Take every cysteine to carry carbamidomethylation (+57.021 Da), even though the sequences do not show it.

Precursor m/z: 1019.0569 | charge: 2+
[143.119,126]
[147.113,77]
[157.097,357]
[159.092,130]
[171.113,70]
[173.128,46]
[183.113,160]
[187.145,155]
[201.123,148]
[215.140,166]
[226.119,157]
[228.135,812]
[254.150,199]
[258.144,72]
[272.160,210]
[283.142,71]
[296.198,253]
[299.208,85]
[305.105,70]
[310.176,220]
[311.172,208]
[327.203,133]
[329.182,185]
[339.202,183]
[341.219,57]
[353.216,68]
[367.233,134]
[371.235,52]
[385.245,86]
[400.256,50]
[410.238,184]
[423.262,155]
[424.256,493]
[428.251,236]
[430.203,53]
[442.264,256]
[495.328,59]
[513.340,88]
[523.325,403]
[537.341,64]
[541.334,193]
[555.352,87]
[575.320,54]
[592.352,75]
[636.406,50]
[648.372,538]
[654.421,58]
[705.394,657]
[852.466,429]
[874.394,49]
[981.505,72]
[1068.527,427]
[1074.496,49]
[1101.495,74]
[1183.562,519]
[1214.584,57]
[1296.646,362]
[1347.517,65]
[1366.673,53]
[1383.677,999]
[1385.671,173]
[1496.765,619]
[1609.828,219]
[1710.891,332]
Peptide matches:
1) GVAVTLISLDSEFGPQLYK, confident, 99%
Mods: none
Calculated mass: 2036.0830 Da
Matched intensity: 76%
Cleavages seen: 16 of 18
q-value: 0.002
Protein: Proteasome alpha-type subunits domain-containing protein (SMACR_05500, A0A8S9A1W0)
Protein positions: 133-151
Protein's organism: Sordaria macrospora
Order not shown by the fragments: G1-V2, P15-Q16
Peak assignments:
143.119 → int VA-CO
147.113 → y1
157.097 → b2
171.113 → int VA
173.128 → int VT-CO
183.113 → int VT-H2O
187.145 → int TL-CO
201.123 → int VT
215.140 → int TL
226.119 → int PQ
228.135 → b3
254.150 → int AVT-H2O
272.160 → int AVT
283.142 → int GPQ
299.208 → a4
310.176 → y2
327.203 → b4
339.202 → int PQL
385.245 → int AVTL
400.256 → a5
410.238 → b5-H2O
423.262 → y3
428.251 → b5
513.340 → a6
523.325 → b6-H2O
541.334 → b6
636.406 → b7-H2O
648.372 → y5
654.421 → b7
705.394 → y6
852.466 → y7
981.505 → y8
1068.527 → y9
1183.562 → y10
1296.646 → y11
1383.677 → y12
1496.765 → y13
1710.891 → y15

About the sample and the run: Sample: Sordaria macrospora. Experimental condition: genotype: wild type; medium: SWG medium. Proteolytic enzyme: trypsin. Tandem mass spectra were obtained on Q Exactive HF by means of HCD fragmentation.